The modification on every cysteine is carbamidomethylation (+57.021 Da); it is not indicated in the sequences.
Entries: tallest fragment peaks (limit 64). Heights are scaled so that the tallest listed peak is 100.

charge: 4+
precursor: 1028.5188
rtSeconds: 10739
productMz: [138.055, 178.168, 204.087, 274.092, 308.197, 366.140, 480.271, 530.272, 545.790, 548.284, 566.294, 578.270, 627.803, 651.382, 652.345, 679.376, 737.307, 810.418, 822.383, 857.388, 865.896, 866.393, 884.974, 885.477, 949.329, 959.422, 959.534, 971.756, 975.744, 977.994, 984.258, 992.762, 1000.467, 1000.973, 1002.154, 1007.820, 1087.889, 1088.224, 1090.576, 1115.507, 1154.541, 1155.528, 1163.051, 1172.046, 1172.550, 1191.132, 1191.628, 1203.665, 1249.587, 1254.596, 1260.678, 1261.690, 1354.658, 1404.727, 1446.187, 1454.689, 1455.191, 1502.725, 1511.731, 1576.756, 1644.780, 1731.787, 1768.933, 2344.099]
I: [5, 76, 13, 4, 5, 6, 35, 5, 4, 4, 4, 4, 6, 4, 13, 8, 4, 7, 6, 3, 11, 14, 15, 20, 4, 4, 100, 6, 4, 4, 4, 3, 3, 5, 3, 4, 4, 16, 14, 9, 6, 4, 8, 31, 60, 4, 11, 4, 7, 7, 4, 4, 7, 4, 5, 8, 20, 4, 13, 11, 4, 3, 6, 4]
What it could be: {"SQQQKPEEEAVSSSQSPTATEIPGPLGSGLMPPLPFFNK": "90%"}
Modified residues: none | Calculated mass: 4110.0256 Da | Explained intensity: 66% | Backbone bonds with an ion: 13 of 38 | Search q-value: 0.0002 | Source protein: Reticulon-1 (Rtn1, Q8K0T0) | Protein's organism: Mus musculus | Observed mass: 4110.046 Da | Order taken from the database: S1-A10, S12-Q15, P17-A19, T20-E21, P23-L26, G27-S28, P32-L34, P35-K39
Labelled peaks:
308.20 → int(PPL)
480.27 → y8^2+
545.79 → y9^2+
578.27 → b10^2+
627.80 → b11^2+
652.35 → y5
822.38 → b15^2+
857.39 → b16-NH3^2+
865.90 → b16^2+
866.39 → b16^2+ isotope
884.97 → y17^2+
885.48 → y17^2+ isotope
959.53 → y8
1000.47 → b19^2+
1000.97 → b19^2+ isotope
1090.58 → y9
1115.51 → b21^2+
1155.53 → b10
1163.05 → b22-H2O^2+
1172.05 → b22^2+
1172.55 → b22^2+ isotope
1191.13 → y23^2+
1191.63 → y23^2+ isotope
1203.67 → y10
1254.60 → b11
1260.68 → y11
1261.69 → y11 isotope
1404.73 → y13
1446.19 → b29-NH3^2+
1454.69 → b29^2+
1455.19 → b29^2+ isotope
1502.73 → b30-NH3^2+
1576.76 → b31^2+
1768.93 → y17

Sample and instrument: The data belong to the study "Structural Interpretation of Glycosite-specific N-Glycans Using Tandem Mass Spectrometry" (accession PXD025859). Experimental condition: organism: Mus musculus; material: brain; treatment: untreated; extract: C18 desalting, MAX then HILIC glycopeptide enrichment. The peptides come from proteins digested with trypsin. Setup: Orbitrap Fusion Lumos, HCD.